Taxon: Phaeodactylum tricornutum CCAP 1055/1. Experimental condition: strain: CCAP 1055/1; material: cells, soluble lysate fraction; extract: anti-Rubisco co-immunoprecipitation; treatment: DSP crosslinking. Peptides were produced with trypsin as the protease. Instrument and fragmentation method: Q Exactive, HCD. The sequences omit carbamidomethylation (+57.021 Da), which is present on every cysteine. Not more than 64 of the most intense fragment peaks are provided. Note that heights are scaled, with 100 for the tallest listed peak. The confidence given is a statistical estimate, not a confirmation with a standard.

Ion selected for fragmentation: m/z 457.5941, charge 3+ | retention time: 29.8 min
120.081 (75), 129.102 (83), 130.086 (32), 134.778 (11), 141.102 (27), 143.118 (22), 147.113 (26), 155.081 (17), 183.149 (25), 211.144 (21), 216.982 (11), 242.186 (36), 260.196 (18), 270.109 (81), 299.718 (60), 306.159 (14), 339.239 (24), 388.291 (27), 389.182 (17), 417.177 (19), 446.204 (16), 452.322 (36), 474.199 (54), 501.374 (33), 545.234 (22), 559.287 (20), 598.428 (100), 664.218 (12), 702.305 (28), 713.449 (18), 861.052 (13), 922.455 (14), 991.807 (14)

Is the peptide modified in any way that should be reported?
No, none.

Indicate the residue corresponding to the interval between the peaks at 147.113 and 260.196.
The gap is 113.083, which matches leucine or isoleucine (L/I), residue mass 113.084.

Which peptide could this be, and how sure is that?
APGDFGLDPLKIK
Match confidence: 0.99
Other candidates: none close

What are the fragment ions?
  120.081 imm(F)
  129.102 y1-H2O
  130.086 y1-NH3
  141.102 a2
  147.113 y1
  155.081 int PG
  183.149 int PL-CO
  211.144 int PL
  242.186 y2-H2O
  260.196 y2
  270.109 int PGD
  299.718 y5^2
  339.239 int PLK
  388.291 y3
  417.177 int PGDF
  452.322 int PLKI
  474.199 int PGDFG
  501.374 y4
  545.234 b6
  598.428 y5
  713.449 y6

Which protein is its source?
Protein fucoxanthin chlorophyll a/c protein (Lhcr2, B7G9B9), residues 157 to 169.

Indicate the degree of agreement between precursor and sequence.
Referenced to the computed m/z of 457.5941, the error is -0.1 ppm.

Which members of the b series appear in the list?
b6.

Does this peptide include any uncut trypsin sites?
The count is 1, after K11.